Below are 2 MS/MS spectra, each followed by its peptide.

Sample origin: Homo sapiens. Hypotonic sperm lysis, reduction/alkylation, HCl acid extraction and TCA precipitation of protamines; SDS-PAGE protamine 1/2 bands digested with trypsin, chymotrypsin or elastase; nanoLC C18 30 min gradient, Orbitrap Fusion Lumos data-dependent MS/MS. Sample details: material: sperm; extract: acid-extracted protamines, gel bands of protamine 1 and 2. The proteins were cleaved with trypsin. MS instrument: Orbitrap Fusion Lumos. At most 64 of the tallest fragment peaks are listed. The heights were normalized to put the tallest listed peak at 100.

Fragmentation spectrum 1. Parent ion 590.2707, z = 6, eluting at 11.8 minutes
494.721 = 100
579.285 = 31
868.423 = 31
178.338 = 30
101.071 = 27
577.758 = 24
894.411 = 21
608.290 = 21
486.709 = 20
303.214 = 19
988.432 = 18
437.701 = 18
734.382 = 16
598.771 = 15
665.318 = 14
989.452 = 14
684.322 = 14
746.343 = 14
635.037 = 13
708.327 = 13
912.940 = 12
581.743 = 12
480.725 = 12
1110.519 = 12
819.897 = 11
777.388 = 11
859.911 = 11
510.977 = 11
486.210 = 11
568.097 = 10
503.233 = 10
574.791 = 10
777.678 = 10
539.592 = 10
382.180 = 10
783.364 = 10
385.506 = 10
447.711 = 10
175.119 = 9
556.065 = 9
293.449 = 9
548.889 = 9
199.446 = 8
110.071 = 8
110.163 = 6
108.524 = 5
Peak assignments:
175.12 y1 +R
303.21 y2 +K
734.38 y6
894.41 y7 +C[Carbamidomethyl]
447.71 y7++
598.77 y10++ +SSQ
819.90 y15++
868.42 y16++ +P
579.29 y16+++
608.29 y17+++ +S
665.32 y19+++ +GN
437.70 b9++
988.43 b10 +N
494.72 b10++
859.91 y16-NH3++
486.21 b10-NH3++
577.76 b12-H2O++
101.07 imm. Q
110.07 imm. H
Assignment: GGQAHHGTQNPSQDQGNSPSGKGLSSQC[Carbamidomethyl]SNTEKR, 90%

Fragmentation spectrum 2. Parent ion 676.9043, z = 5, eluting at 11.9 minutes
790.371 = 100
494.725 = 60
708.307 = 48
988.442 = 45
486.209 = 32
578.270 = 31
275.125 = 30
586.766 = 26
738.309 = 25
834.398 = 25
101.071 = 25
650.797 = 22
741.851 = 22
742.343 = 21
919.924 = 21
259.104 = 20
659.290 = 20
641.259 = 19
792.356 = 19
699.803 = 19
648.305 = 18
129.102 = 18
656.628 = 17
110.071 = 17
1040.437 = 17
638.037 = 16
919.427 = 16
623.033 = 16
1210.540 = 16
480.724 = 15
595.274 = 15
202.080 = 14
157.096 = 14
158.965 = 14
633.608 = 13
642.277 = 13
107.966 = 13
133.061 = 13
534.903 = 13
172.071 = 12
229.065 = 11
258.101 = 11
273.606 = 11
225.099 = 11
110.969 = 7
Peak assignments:
578.27 y5
738.31 y6 +C[Carbamidomethyl]
1040.44 y9 +SSQ
1210.54 y11 +GL
741.85 y14++ +SGK
790.37 y15++ +P
919.43 y18++ +GNS
988.44 b10
494.73 b10++
586.77 b12++ +PS
650.80 b13++ +Q
708.31 b14++ +D
633.61 b19+++
129.10 y1-H2O
225.10 b3-H2O
486.21 b10-NH3++
642.28 b13-NH3++
699.80 b14-NH3++
172.07 int. GN
259.10 int. GNS
275.13 int. HH
101.07 imm. Q
110.07 imm. H
919.92 y18++ 13C
Assignment: GGQAHHGTQNPSQDQGNSPSGKGLSSQC[Carbamidomethyl]SNTEK, 90%